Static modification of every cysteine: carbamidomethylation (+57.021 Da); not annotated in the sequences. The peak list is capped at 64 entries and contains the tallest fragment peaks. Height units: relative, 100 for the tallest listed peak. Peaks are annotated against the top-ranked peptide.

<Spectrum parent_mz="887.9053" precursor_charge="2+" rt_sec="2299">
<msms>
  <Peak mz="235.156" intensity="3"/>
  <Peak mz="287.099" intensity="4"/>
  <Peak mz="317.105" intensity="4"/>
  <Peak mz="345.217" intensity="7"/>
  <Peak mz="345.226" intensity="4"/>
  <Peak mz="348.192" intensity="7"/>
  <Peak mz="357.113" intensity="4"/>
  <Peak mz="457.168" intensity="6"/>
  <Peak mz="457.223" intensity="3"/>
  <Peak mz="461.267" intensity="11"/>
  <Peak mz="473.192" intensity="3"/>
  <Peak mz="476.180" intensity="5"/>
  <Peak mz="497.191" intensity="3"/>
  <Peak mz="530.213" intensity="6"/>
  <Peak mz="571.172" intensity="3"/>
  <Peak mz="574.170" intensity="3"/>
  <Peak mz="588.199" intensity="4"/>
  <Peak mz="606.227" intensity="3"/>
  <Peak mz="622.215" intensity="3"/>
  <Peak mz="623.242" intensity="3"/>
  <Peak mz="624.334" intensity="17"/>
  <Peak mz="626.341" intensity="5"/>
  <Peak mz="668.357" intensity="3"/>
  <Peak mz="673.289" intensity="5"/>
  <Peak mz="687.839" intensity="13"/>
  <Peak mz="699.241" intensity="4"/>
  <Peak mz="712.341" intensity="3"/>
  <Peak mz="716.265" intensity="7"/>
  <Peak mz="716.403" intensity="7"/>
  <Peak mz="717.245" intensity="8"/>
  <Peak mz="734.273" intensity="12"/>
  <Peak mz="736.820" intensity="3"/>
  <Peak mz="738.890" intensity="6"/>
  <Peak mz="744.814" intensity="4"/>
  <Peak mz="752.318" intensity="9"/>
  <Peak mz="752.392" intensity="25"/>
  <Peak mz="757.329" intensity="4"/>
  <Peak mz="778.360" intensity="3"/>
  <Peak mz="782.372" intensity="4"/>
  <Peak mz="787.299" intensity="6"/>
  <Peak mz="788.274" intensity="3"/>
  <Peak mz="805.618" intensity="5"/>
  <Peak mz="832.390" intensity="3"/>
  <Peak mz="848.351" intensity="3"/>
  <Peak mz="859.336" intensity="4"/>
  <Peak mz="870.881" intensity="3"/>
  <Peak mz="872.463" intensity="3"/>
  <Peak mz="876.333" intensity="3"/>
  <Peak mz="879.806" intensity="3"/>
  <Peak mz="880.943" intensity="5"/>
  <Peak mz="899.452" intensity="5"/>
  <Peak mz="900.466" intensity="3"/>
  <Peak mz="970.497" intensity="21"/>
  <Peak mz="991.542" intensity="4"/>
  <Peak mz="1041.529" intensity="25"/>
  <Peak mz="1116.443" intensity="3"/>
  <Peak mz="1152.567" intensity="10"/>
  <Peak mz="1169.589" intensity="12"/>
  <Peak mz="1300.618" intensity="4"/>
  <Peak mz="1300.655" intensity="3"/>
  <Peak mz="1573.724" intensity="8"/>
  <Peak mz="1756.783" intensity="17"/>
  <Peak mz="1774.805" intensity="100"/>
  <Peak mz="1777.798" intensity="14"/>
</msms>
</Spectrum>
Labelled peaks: 348.192 y3, 461.267 y4, 624.334 y5, 752.392 y6, 899.452 y7, 970.497 y8, 1041.529 y9, 1169.589 y10, 1300.618 y11, 1573.724 y14, 317.105 b3, 606.227 b6, 734.273 b7, 876.333 b9, 1152.567 y10-17, 778.360 y14-18^2, 457.168 b5-18, 588.199 b6-18, 716.265 b7-18, 717.245 b7-17, 787.299 b8-18, 788.274 b8-17, 859.336 b9-17, 848.351 a9, 1774.805 p, 287.099 internal NDG
Rank 1: SNDGTMQAAFQYLNSK - 99%
Mods: none
Chemical formula: C75H115N21O27S
Monoisotopic mass: 1773.7992 Da
Mass error: -1.8 ppm
Backbone bonds with an ion: 11 of 15
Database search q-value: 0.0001
From protein: TonB-dependent receptor (CCNA_02895, A0A0H3CBQ7)
Protein positions: 301-316

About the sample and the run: Sample source (organism): Caulobacter vibrioides NA1000. The sample: strain: NA1000; medium: PYE. Digestion: trypsin. Spectrometer: timsTOF Pro.